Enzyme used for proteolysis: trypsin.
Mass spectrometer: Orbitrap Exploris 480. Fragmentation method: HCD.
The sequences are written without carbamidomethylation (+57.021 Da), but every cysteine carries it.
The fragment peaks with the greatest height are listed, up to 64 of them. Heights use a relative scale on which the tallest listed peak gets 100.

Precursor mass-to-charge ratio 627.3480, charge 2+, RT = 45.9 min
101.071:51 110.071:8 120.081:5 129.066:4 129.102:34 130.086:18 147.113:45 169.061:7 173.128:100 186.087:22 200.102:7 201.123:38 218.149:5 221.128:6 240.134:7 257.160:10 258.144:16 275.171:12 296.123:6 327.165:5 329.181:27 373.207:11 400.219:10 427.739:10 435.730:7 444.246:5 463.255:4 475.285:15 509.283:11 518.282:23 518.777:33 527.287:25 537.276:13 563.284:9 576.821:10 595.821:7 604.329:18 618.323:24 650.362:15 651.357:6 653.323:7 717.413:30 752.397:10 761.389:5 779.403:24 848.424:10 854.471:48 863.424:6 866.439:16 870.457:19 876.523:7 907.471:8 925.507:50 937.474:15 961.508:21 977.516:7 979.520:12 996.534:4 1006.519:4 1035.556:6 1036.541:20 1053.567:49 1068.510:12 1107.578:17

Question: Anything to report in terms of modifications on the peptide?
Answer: No, none.

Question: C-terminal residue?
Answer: K (lysine).

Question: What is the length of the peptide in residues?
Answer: A total of 11 residues.

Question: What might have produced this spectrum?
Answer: TVQAHLESLQK, probability 99%

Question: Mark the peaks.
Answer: 147.113 = y1, 275.171 = y2, 475.285 = y4, 604.329 = y5, 717.413 = y6, 854.471 = y7, 427.739 = y7++, 925.507 = y8, 463.255 = y8++, 1053.567 = y9, 527.287 = y9++, 576.821 = y10++, 201.123 = b2, 329.181 = b3, 400.219 = b4, 537.276 = b5, 650.362 = b6, 779.403 = b7, 866.439 = b8, 979.520 = b9, 1107.578 = b10, 129.102 = y1-H2O, 130.086 = y1-NH3, 257.160 = y2-H2O, 258.144 = y2-NH3, 1035.556 = y9-H2O, 1036.541 = y9-NH3, 518.282 = y9-H2O++, 518.777 = y9-NH3++, 761.389 = b7-H2O, 848.424 = b8-H2O, 961.508 = b9-H2O, 173.128 = a2, 509.283 = a5, 200.102 = internal-QA, 101.071 = immonium Q, 110.071 = immonium H
Apparently also in the isolation window: GQMGQVNYSAAK (2+, m/z 627.30): 186.087 = b2, 218.149 = y2, 653.323 = y6, 752.397 = y7, 937.474 = y9, 1068.510 = y10